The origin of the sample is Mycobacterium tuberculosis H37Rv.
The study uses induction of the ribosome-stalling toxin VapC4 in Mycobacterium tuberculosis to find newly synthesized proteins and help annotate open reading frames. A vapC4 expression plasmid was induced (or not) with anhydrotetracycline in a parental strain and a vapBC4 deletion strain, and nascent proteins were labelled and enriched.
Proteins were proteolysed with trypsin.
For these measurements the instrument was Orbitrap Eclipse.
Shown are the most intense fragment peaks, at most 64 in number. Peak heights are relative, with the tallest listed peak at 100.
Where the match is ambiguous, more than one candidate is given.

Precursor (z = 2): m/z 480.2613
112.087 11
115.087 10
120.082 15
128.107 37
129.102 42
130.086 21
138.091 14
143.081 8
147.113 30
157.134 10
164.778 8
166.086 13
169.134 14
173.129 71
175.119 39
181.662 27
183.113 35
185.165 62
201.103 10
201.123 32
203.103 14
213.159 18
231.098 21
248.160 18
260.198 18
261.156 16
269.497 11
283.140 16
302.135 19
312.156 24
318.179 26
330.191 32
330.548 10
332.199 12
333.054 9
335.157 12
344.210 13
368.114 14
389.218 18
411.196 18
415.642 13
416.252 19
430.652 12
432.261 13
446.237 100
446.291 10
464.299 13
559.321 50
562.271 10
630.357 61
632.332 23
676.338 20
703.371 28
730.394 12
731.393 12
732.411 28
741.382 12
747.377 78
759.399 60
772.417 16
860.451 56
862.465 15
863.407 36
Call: VTEAIGAGNK - 99%
Molecular formula: C40H70N12O15 | Calculated monoisotopic mass: 958.5084 Da | Intensity explained: 44% | Bond coverage: 9 of 9 | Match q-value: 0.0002 | Protein's organism: Mycobacterium tuberculosis | Neutral mass: 958.508 Da
What each peak is:
112.087 11 n/a
115.087 10 n/a
120.082 15 n/a
128.107 37 n/a
129.102 42 y1-H2O
130.086 21 y1-NH3
138.091 14 n/a
143.081 8 n/a
147.113 30 y1
157.134 10 n/a
164.778 8 n/a
166.086 13 n/a
169.134 14 n/a
173.129 71 a2
175.119 39 n/a
181.662 27 n/a
183.113 35 b2-H2O
185.165 62 n/a
201.103 10 n/a
201.123 32 b2
203.103 14 n/a
213.159 18 n/a
231.098 21 n/a
248.160 18 n/a
260.198 18 n/a
261.156 16 y2
269.497 11 n/a
283.140 16 n/a
302.135 19 int TEA
312.156 24 b3-H2O
318.179 26 y3
330.191 32 n/a
330.548 10 n/a
332.199 12 n/a
333.054 9 n/a
335.157 12 n/a
344.210 13 n/a
368.114 14 n/a
389.218 18 y4
411.196 18 n/a
415.642 13 n/a
416.252 19 n/a
430.652 12 n/a
432.261 13 n/a
446.237 100 y5
446.291 10 n/a
464.299 13 n/a
559.321 50 y6
562.271 10 n/a
630.357 61 y7
632.332 23 n/a
676.338 20 n/a
703.371 28 n/a
730.394 12 n/a
731.393 12 n/a
732.411 28 n/a
741.382 12 y8-H2O
747.377 78 n/a
759.399 60 y8
772.417 16 n/a
860.451 56 y9
862.465 15 n/a
863.407 36 n/a